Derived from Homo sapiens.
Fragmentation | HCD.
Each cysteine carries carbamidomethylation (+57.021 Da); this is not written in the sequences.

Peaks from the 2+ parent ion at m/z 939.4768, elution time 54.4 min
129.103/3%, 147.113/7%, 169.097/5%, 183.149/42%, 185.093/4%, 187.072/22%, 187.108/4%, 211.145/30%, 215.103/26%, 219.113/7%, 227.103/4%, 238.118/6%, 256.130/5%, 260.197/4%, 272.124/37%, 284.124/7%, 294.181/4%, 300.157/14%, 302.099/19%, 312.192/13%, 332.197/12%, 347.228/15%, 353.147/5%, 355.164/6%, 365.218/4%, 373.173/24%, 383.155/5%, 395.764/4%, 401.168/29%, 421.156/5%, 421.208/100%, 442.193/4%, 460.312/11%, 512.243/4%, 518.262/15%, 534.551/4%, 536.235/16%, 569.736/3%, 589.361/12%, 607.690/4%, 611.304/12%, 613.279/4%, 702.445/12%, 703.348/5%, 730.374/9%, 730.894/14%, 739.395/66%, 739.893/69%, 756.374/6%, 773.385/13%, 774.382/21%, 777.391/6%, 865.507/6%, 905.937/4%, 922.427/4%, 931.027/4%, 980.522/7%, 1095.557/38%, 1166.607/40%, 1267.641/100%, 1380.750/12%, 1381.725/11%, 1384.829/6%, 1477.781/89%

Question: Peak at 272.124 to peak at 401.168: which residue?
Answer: Observed 129.044, residue mass 129.043, matched to glutamate (E).

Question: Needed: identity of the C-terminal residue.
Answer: Lysine (K).

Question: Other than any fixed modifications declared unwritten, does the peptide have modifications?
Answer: No, nothing to report.

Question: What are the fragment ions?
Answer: 147.113: y1 +K, 260.197: y2 +L, 347.228: y3 +S, 460.312: y4 +L, 589.361: y5 +E, 702.445: y6 +L, 865.507: y7 +Y, 980.522: y8 +D, 1095.557: y9 +D, 1166.607: y10 +A, 1267.641: y11 +T, 1477.781: y13 +PI, 739.395: y13(2+), 215.103: b2 +VD, 272.124: b3 +G, 401.168: b4 +E, 611.304: b6 +PI, 129.103: y1-18, 383.155: b4-18, 187.108: a2, 373.173: a4, 183.149: internal PI-28, 187.072: internal GE, 211.145: internal PI, 227.103: internal EP, 284.124: internal GEP, 294.181: internal PIT-18, 302.099: internal DGE, 312.192: internal PIT, 739.893: y13(2+) 13C

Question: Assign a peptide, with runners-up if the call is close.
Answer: VDGEPITADDYLELSLK
How sure: 99%

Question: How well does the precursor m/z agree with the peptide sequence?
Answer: With a calculated m/z of 939.4726, the error comes to +4.5 ppm.

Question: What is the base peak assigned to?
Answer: m/z 1267.641 corresponds to y11, i.e. the last 11 residues (TADDYLELSLK), charge 1+.

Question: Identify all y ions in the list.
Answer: y1, y2, y3, y4, y5, y6, y7, y8, y9, y10, y11 and y13.